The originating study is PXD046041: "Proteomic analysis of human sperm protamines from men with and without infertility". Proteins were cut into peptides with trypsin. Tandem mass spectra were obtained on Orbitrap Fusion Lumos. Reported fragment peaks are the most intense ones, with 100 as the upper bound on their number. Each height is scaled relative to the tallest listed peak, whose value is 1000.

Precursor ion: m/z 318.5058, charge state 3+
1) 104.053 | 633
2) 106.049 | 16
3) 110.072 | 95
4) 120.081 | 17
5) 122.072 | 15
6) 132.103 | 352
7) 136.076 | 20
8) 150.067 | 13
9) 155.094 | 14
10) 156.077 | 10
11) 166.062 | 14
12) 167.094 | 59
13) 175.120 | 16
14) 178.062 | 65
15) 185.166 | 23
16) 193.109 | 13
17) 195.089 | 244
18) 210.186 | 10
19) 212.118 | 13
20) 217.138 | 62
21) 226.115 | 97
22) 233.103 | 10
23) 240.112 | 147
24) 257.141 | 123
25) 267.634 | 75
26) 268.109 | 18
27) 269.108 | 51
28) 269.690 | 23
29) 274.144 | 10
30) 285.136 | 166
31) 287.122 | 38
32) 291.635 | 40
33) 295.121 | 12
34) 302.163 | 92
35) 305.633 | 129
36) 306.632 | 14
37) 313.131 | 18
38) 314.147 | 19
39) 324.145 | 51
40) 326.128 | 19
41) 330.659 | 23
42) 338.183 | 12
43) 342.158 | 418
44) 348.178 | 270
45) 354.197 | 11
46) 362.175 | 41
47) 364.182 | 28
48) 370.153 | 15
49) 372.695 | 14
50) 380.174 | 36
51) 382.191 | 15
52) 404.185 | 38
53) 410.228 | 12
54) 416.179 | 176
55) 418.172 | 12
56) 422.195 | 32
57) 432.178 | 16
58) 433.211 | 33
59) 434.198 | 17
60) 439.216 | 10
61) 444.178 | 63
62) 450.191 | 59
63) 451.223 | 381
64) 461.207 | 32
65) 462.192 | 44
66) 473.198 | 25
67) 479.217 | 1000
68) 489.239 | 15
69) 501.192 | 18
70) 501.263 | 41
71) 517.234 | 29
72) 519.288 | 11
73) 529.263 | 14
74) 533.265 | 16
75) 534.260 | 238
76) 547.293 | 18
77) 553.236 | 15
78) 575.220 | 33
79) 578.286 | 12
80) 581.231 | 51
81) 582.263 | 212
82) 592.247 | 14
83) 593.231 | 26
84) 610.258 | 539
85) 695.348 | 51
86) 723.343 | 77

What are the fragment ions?
132.103 y1+ | 195.089 b2+ | 342.158 b3+ | 479.217 b4+ | 240.112 b4++ | 610.258 b5+ | 305.633 b5++ | 723.343 b6+ | 362.175 b6++ | 324.145 b3-H2O+ | 461.207 b4-H2O+ | 592.247 b5-H2O+ | 167.094 a2+ | 451.223 a4+ | 582.263 a5+ | 695.348 a6+ | 257.141 int HF-CO | 269.108 int HM | 285.136 int HF | 382.191 int HMI | 416.179 int FHM | 422.195 int HFH | 529.263 int FHMI | 553.236 int HFHM | 104.053 imm. M | 110.072 imm. H | 120.081 imm. F

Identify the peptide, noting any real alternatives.
GHFHMIVI
Confidence in the match: 0.99
Also possible: none

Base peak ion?
Peak at m/z 479.217, assigned b4+: the first 4 residues (GHFH), charge 1+.

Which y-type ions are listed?
y1.

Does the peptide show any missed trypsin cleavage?
No missed sites.